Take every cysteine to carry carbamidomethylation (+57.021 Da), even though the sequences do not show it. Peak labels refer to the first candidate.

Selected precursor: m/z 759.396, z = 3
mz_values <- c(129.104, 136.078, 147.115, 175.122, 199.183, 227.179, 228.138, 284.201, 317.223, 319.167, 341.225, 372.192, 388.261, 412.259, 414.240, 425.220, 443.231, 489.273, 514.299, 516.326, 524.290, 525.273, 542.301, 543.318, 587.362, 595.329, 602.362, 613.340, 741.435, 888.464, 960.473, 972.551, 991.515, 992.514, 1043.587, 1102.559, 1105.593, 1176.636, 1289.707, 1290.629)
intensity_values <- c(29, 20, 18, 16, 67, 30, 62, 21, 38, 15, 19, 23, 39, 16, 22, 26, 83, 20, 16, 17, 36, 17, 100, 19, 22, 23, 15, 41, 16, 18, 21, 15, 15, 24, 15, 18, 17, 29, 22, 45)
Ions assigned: {"147.115": "y1", "319.167": "y3", "489.273": "y5", "602.362": "y6", "972.551": "y9", "1043.587": "y10", "960.473": "b9", "129.104": "y1-H2O", "414.240": "y4-H2O"}
Interpretation: LRGEVSNGM(+15.99)ICALQELGIDGK, 90%
Calculated monoisotopic mass: 2275.1301 Da
Intensity explained: 15%
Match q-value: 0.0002
Protein: Phenylalanine--tRNA ligase beta subunit (pheT, A0A1D2L887)
Protein positions: 111-131
Neutral mass: 2275.166 Da
Residues whose order the peaks leave open: L1-M9, I10-C11, L13-E15, G17-I18, D19-G20

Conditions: Experimental condition: material: bacterial cells; medium: meat simulation medium; time: exponential growth phase. Peptides were generated by digestion with trypsin. Instrument = Q Exactive HF-X; fragmentation = HCD.